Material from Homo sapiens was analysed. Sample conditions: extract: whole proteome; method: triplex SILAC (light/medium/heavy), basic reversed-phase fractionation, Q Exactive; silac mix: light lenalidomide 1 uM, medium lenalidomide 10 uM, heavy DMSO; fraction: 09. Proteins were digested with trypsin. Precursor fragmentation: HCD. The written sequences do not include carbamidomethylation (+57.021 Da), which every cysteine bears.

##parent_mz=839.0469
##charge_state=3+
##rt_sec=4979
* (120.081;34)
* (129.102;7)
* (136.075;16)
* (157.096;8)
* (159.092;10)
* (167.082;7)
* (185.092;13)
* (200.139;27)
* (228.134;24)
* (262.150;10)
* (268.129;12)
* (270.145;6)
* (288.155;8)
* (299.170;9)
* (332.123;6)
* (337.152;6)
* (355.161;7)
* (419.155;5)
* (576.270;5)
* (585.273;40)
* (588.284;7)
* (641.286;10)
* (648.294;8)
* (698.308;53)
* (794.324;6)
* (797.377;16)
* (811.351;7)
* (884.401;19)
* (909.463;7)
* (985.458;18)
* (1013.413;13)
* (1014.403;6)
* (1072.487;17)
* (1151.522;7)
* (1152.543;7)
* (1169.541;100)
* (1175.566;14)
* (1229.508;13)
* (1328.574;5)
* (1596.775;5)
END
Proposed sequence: NLASDFYSDFSVPSTSVGSYESR [99%]
Modifications: none | Formula: C110H159N27O41 | Calculated monoisotopic mass: 2514.1187 Da | Mass error: +0.1 ppm | Protein match: Kinesin-like protein KIF14 (KIF14, Q15058) | Residues: 1540-1562 | Protein's organism: Homo sapiens | Stretches of unproven order: N1-L2, S4-F6, S8-D9, F10-V12, S19-E21, S22-R23
Annotation: 262.150 y2, 641.286 y5, 698.308 y6, 797.377 y7, 884.401 y8, 985.458 y9, 1072.487 y10, 1169.541 y11, 585.273 y11^2+, 228.134 b2, 299.170 b3, 648.294 b6, 811.351 b7, 1013.413 b9, 1151.522 y11-H2O, 576.270 y11-H2O^2+, 794.324 b7-NH3, 1229.508 b11-H2O, 1328.574 b12-H2O, 200.139 a2, 129.102 int. VG-CO, 157.096 int. VG, 167.082 int. PS-H2O, 185.092 int. PS, 270.145 int. TSV-H2O, 288.155 int. TSV, 120.081 Imm-F, 136.075 Imm-Y